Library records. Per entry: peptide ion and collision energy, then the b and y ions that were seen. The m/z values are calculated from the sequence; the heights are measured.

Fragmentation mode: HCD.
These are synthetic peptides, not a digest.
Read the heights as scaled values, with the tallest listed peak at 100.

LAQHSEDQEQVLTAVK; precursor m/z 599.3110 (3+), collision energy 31
(147.113,49) y1+
(159.113,12) y3++
(185.128,27) b2+
(246.181,15) y2+
(317.218,22) y3+
(391.177,19) b7++
(418.266,43) y4+
(450.246,8) b4+
(455.207,24) b8++
(519.728,31) b9++
(531.350,100) y5+
(537.278,16) b5+
(583.757,24) b10++
(630.419,84) y6+
(633.291,8) b11++
(666.321,20) b6+
(758.477,46) y7+
(781.348,40) b7+
(841.921,14) y15++
(887.520,13) y8+
(909.406,29) b8+
(1038.449,24) b9+

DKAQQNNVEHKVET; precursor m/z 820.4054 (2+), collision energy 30
(120.066,2) y1+
(244.129,17) b2+
(315.166,16) b3+
(348.177,3) y3+
(443.225,11) b4+
(476.271,22) y4+
(571.283,6) b5+
(582.773,10) b10++
(613.330,22) y5+
(646.821,100) b11++
(685.326,5) b6+
(696.355,95) b12++
(698.844,20) y12++
(742.373,9) y6+
(760.876,78) b13++
(762.892,12) y13++
(799.369,4) b7+
(841.441,3) y7+
(898.438,7) b8+
(955.484,5) y8+
(1027.480,16) b9+
(1069.527,13) y9+
(1164.539,19) b10+
(1197.586,8) y10+
(1292.634,8) b11+
(1325.644,5) y11+
(1396.682,9) y12+

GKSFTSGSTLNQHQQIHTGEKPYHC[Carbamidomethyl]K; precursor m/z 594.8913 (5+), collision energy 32
(147.113,17) y1+
(186.124,100) b2+
(273.156,21) b3+
(307.143,48) y2+
(352.663,23) y5++
(376.682,4) b8++
(416.710,9) y6++
(419.533,4) y10+++
(420.224,17) b4+
(427.206,4) b9++
(444.202,22) y3+
(509.742,9) y8++
(521.272,10) b5+
(542.600,4) y13+++
(560.266,39) y9++
(588.286,55) y14+++
(604.799,7) b12++
(607.266,11) y4+
(608.304,11) b6+
(628.796,31) y10++
(665.325,14) b7+
(668.987,71) y16+++
(673.328,19) b13++
(685.338,16) y11++
(704.318,45) y5+
(706.681,46) y17+++
(740.364,35) y18+++
(749.367,19) y12++
(752.357,17) b8+
(769.375,26) y19+++
(788.382,56) y20+++
(788.728,60) b22+++
(801.387,10) b15++
(813.396,26) y13++
(817.393,63) y21+++
(832.413,8) y6+
(851.075,35) y22+++
(853.405,17) b9+
(881.926,34) y14++
(1002.977,18) y16++
(1018.477,11) y8+
(1119.525,17) y9+
(1256.584,10) y10+

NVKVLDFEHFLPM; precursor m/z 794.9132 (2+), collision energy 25
(150.058,3) y1+
(214.119,4) b2+
(247.111,100) y2+
(441.282,11) b4+
(541.785,18) b9++
(554.366,6) b5+
(615.319,44) b10++
(669.393,5) b6+
(671.861,76) b11++
(688.358,10) y11++
(720.388,5) b12++
(920.433,3) y7+
(945.504,4) b8+
(1035.460,6) y8+
(1148.544,7) y9+
(1229.631,11) b10+
(1247.613,5) y10+
(1342.715,52) b11+
(1375.708,4) y11+

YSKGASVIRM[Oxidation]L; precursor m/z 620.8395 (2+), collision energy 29
(251.103,9) b2+
(279.137,3) y2+
(379.198,12) b3+
(435.238,10) y3+
(436.219,9) b4+
(481.775,5) b9++
(495.792,100) y9++
(507.256,11) b5+
(539.308,46) y10++
(548.323,14) y4+
(555.292,6) b10++
(594.288,4) b6+
(647.391,11) y5+
(693.357,4) b7+
(734.423,33) y6+
(805.460,17) y7+
(806.441,8) b8+
(862.482,89) y8+
(962.542,3) b9+
(990.576,10) y9+
(1077.609,4) y10+

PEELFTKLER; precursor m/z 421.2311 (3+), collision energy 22
(175.119,7) y1+
(209.126,3) y3++
(227.103,16) b2+
(273.174,9) y4++
(304.162,9) y2+
(323.698,12) y5++
(356.145,12) b3+
(397.232,9) y6++
(417.246,42) y3+
(453.774,15) y7++
(469.229,14) b4+
(479.766,2) b8++
(518.295,61) y8++
(544.287,2) b9++
(545.341,16) y4+
(582.817,100) y9++
(616.298,8) b5+
(646.388,10) y5+
(717.345,4) b6+
(793.457,4) y6+

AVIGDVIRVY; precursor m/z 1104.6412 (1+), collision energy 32
(171.113,8) b2+
(284.197,6) b3+
(437.251,9) y3+
(456.245,28) b5+
(550.335,8) y4+
(555.314,26) b6+
(649.403,100) y5+
(668.398,4) b7+
(764.430,7) y6+
(821.452,6) y7+
(824.499,48) b8+
(923.567,18) b9+
(934.536,4) y8+

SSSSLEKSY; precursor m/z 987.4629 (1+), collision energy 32
(175.071,15) b2+
(349.135,26) b4+
(397.208,100) y3+
(462.219,23) b5+
(526.251,31) y4+
(591.262,31) b6+
(806.389,83) b8+
(813.399,9) y7+

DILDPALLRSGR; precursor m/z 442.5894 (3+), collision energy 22
(229.118,12) b2+
(342.202,1) b3+
(351.224,1) y6++
(386.743,1) y7++
(435.269,37) y8++
(457.229,1) b4+
(492.783,21) y9++
(549.325,100) y10++
(605.867,1) y11++

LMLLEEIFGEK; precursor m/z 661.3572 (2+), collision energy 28
(147.113,6) y1+
(245.132,99) b2+
(333.177,11) y3+
(358.216,43) b3+
(471.300,4) b4+
(480.245,12) y4+
(539.295,8) y9++
(593.329,10) y5+
(722.372,17) y6+
(851.415,64) y7+
(964.499,64) y8+
(1077.583,100) y9+
(1208.623,13) y10+

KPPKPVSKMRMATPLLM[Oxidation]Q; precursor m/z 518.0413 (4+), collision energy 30
(147.076,88) y1+
(226.155,13) b2+
(294.112,29) y2+
(323.208,5) b3+
(324.216,3) b6++
(407.196,3) y3+
(451.303,2) b4+
(484.944,9) b13+++
(517.295,37) b14+++
(554.990,51) b15+++
(592.684,26) b16+++
(641.696,5) b17+++
(726.913,14) b13++
(831.981,100) b15++
(888.523,29) b16++